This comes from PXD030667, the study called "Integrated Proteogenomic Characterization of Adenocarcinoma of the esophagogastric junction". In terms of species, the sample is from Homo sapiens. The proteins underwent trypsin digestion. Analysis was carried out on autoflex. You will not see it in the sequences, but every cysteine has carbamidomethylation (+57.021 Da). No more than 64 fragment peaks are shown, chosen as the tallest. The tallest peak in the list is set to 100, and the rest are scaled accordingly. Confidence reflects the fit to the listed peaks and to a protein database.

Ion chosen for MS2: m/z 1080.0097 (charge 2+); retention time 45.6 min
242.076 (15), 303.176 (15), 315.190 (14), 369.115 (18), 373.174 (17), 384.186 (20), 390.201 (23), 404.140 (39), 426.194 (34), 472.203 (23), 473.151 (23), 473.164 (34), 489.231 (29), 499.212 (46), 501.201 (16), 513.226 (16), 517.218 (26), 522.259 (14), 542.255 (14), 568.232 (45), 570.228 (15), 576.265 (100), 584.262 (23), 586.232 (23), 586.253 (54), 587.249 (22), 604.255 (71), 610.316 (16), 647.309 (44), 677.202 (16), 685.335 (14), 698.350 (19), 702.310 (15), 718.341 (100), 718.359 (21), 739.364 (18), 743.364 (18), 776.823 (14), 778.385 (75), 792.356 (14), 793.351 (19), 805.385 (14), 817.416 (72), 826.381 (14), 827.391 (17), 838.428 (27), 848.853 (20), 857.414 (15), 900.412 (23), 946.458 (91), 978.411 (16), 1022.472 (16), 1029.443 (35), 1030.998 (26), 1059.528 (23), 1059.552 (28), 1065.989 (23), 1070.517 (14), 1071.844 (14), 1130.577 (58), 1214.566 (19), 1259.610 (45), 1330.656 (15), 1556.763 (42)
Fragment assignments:
303.176 y(3)
576.265 y(6)
647.309 y(7)
718.341 y(8)
817.416 y(9)
946.458 y(10)
1059.552 y(11)
1130.577 y(12)
1259.610 y(13)
1330.656 y(14)
778.385 y(16)++
404.140 b(5)
517.218 b(6)
604.255 b(7)
900.412 b(10)
1029.443 b(11)
242.076 b(3)-H2O
499.212 b(6)-H2O
586.253 b(7)-H2O
489.231 a(6)
373.174 int(DGSL)
384.186 int(SPQA)
426.194 int(PQAE)
610.316 int(PQAEAI)
Best hit: SGDGSLSPQAEAIEVAAGESAGR
How sure: confident
Modified residues: none
Molecular formula: C87H143N27O37
Error: -4.2 ppm
Matched intensity: 57%
Backbone bonds with an ion: 13 of 22
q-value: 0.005
Source protein: Chloride intracellular channel protein 6 (CLIC6, Q96NY7)
Position in protein: 299-321
Termini: one end was not made by the enzyme